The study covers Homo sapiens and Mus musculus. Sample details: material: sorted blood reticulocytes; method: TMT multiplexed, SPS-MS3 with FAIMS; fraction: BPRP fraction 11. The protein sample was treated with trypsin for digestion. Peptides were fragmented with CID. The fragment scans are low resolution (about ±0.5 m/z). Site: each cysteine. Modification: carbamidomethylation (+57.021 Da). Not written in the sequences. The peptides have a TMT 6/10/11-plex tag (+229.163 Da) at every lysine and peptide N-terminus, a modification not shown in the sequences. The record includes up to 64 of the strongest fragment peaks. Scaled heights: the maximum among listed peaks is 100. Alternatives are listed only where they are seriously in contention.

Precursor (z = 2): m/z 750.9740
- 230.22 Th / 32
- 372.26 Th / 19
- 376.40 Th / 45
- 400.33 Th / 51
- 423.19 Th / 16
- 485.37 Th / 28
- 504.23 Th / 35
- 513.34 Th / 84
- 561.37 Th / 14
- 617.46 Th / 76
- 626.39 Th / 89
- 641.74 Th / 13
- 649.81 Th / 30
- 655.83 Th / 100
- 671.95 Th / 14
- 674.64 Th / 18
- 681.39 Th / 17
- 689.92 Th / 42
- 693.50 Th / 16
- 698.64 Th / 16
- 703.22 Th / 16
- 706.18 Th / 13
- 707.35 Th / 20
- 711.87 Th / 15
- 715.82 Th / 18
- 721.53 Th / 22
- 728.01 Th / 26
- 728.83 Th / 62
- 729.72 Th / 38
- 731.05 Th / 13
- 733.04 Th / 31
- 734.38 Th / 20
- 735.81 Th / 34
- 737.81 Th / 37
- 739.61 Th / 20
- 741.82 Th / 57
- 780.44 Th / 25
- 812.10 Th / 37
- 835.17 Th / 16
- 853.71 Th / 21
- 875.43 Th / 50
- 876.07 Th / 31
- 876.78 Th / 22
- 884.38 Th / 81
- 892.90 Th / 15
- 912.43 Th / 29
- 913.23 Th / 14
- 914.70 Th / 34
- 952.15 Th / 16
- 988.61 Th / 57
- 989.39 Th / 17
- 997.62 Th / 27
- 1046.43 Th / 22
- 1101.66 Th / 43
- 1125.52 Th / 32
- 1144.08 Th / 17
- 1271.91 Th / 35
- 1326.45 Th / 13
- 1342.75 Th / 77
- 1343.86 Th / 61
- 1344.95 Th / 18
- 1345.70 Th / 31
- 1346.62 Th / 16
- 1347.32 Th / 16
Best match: GLLLEELQK (99%)
Mods: only the fixed ones
Elemental formula: C63[13C]8H123N13[15N]2O19
Theoretical neutral mass: 1499.9329 Da
Precursor mass error: +0.4 ppm
Intensity explained: 37%
Backbone bonds with an ion: 6 of 8
What each peak is:
- 230.22 Th / 32 "?"
- 372.26 Th / 19 "a2+"
- 376.40 Th / 45 "y1+"
- 400.33 Th / 51 "b2+"
- 423.19 Th / 16 "?"
- 485.37 Th / 28 "a3+"
- 504.23 Th / 35 "y2+"
- 513.34 Th / 84 "b3+"
- 561.37 Th / 14 "?"
- 617.46 Th / 76 "y3+"
- 626.39 Th / 89 "b4+"
- 641.74 Th / 13 "?"
- 649.81 Th / 30 "?"
- 655.83 Th / 100 "?"
- 671.95 Th / 14 "?"
- 674.64 Th / 18 "?"
- 681.39 Th / 17 "?"
- 689.92 Th / 42 "?"
- 693.50 Th / 16 "?"
- 698.64 Th / 16 "?"
- 703.22 Th / 16 "?"
- 706.18 Th / 13 "?"
- 707.35 Th / 20 "?"
- 711.87 Th / 15 "?"
- 715.82 Th / 18 "?"
- 721.53 Th / 22 "?"
- 728.01 Th / 26 "?"
- 728.83 Th / 62 "?"
- 729.72 Th / 38 "?"
- 731.05 Th / 13 "?"
- 733.04 Th / 31 "?"
- 734.38 Th / 20 "?"
- 735.81 Th / 34 "?"
- 737.81 Th / 37 "?"
- 739.61 Th / 20 "?"
- 741.82 Th / 57 "p-H2O++"
- 780.44 Th / 25 "?"
- 812.10 Th / 37 "?"
- 835.17 Th / 16 "?"
- 853.71 Th / 21 "?"
- 875.43 Th / 50 "y5+"
- 876.07 Th / 31 "?"
- 876.78 Th / 22 "?"
- 884.38 Th / 81 "b6+"
- 892.90 Th / 15 "?"
- 912.43 Th / 29 "?"
- 913.23 Th / 14 "?"
- 914.70 Th / 34 "?"
- 952.15 Th / 16 "?"
- 988.61 Th / 57 "y6+"
- 989.39 Th / 17 "?"
- 997.62 Th / 27 "b7+"
- 1046.43 Th / 22 "?"
- 1101.66 Th / 43 "y7+"
- 1125.52 Th / 32 "b8+"
- 1144.08 Th / 17 "?"
- 1271.91 Th / 35 "?"
- 1326.45 Th / 13 "?"
- 1342.75 Th / 77 "?"
- 1343.86 Th / 61 "?"
- 1344.95 Th / 18 "?"
- 1345.70 Th / 31 "?"
- 1346.62 Th / 16 "?"
- 1347.32 Th / 16 "?"